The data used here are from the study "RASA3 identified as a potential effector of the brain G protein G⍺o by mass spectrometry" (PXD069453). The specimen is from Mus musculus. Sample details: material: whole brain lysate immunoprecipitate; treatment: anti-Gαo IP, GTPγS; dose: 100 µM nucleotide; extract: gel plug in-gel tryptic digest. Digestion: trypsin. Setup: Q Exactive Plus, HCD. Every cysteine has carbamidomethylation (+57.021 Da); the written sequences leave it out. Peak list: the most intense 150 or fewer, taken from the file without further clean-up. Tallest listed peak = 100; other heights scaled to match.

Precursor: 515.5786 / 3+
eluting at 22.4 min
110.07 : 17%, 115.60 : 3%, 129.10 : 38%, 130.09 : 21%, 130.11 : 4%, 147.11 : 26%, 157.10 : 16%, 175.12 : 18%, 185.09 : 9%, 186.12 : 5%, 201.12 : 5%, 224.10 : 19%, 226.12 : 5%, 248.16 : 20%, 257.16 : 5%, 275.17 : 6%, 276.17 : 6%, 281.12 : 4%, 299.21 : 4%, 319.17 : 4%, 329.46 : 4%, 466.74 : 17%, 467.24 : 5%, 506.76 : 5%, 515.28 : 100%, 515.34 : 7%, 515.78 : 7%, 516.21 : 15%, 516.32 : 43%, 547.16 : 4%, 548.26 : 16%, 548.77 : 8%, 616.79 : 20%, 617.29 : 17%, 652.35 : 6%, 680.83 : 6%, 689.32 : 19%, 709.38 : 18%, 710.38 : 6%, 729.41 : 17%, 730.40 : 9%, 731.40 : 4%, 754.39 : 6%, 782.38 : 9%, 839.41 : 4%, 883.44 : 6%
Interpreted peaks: y_1 at 175.12; y_3 at 319.17; y_7 at 689.32; y_9^2 at 466.74; y_10^2 at 548.26; y_11^2 at 616.79; y_12^2 at 680.83; b_2 at 185.09; a_2 at 157.10; H immonium at 110.07; y_9^2 isotope at 467.24; y_10^2 isotope at 548.77; y_11^2 isotope at 617.29
Suggested sequence: SPQHYSRPGSESGR
Confidence: 0.99
Other possibilities: none in contention
Modified residues: none
Chemical formula: C63H97N23O23
Calculated mass: 1543.7128 Da
Explained intensity: 28%
Backbone bonds with an ion: 7 of 13
Species: Mus musculus